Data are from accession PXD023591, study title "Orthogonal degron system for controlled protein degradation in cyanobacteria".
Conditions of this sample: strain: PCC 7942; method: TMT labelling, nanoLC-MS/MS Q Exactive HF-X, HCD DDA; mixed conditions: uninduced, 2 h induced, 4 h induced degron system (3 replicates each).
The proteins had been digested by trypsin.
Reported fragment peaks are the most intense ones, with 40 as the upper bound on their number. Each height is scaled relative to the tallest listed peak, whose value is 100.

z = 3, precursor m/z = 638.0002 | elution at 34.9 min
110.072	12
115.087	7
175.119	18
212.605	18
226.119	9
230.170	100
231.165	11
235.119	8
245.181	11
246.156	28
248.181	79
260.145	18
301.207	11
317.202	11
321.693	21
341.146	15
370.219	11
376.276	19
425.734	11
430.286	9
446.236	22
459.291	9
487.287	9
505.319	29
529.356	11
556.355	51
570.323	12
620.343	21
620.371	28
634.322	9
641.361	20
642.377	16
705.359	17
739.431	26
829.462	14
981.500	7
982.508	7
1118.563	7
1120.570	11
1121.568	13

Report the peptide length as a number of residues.
Its length is 12 residues.

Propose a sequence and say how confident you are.
[TMT6plex]-AWM[Oxidation]APQDQPHEK[TMT6plex]
Confidence: 0.99
Alternative assignments: n/a

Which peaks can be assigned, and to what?
tag ion 230.170
y2 505.319
y4 739.431
y3^2+ 321.693
b4-CH4SO 641.361
y1 376.276
b4 705.359
y3 642.377
PQD internal 341.146
b3-CH4SO 570.323
immonium H 110.072
b1 301.207
y4^2+ 370.219
y5-NH3^2+ 425.734
b3 634.322
b2 487.287
a2 459.291
y6 982.508
b7-CH4SO 981.500

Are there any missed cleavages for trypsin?
None.

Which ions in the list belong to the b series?
b1, b2, b3 and b4.

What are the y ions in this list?
y1, y2, y3, y4 and y6.